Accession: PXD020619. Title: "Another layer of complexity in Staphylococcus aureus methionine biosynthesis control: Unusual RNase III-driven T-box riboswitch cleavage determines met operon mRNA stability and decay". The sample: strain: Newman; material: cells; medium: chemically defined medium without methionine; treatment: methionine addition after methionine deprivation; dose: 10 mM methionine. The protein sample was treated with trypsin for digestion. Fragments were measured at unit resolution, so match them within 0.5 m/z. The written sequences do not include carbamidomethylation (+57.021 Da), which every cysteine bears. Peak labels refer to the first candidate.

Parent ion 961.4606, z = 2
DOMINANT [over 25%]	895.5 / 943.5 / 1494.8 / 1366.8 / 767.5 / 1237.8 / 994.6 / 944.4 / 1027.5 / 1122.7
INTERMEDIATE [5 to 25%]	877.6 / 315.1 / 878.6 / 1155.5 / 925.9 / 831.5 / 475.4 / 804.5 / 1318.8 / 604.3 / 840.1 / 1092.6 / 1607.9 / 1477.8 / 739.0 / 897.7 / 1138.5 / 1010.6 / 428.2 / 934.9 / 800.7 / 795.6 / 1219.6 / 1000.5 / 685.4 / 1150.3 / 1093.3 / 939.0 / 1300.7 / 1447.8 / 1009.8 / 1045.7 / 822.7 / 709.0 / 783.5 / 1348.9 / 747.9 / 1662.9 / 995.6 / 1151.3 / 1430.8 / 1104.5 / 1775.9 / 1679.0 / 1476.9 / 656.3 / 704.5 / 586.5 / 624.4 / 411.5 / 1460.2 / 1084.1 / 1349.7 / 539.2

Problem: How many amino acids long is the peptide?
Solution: 16 residues in total.

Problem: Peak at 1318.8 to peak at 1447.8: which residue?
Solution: The interval measures 129.0 and matches glutamate (E), residue mass 129.0.

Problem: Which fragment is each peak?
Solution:
- y4, 475.4
- y5, 604.3
- y6, 767.5
- y7, 895.5
- y8, 994.6
- y9, 1122.7
- y10, 1237.8
- y11, 1366.8
- y12, 1494.8
- y12(2+), 747.9
- y13, 1607.9
- y13(2+), 804.5
- y14, 1679.0
- y14(2+), 840.1
- b3, 315.1
- b4, 428.2
- b6, 685.4
- b9, 1027.5
- b10, 1155.5
- b11, 1318.8
- b12, 1447.8
- b14, 1662.9
- b15, 1775.9
- y5-H2O, 586.5
- y7-H2O, 877.6
- y9-H2O, 1104.5
- y10-H2O, 1219.6
- y12-H2O, 1476.9
- y12-NH3, 1477.8
- y12-H2O(2+), 739.0
- y13-H2O(2+), 795.6
- b5-NH3, 539.2
- b7-NH3, 783.5
- b9-NH3, 1010.6
- b10-NH3, 1138.5
- b11-H2O, 1300.7
- b12-NH3, 1430.8
- y8 isotope, 995.6

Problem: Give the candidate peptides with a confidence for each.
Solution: NEAIQEDQVQYENTLK - 0.99

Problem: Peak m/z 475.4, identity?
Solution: The peak at m/z 475.4 is the ion y4, which here means the last 4 residues (NTLK), charge 1+.

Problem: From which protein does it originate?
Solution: Staphopain B (sspB, P0C1S6), residues 214 to 229; number of other genes with the same peptide: 1.

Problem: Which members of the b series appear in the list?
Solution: b3, b4, b6, b9, b10, b11, b12, b14 and b15.

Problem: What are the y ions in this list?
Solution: y4, y5, y6, y7, y8, y9, y10, y11, y12, y13 and y14.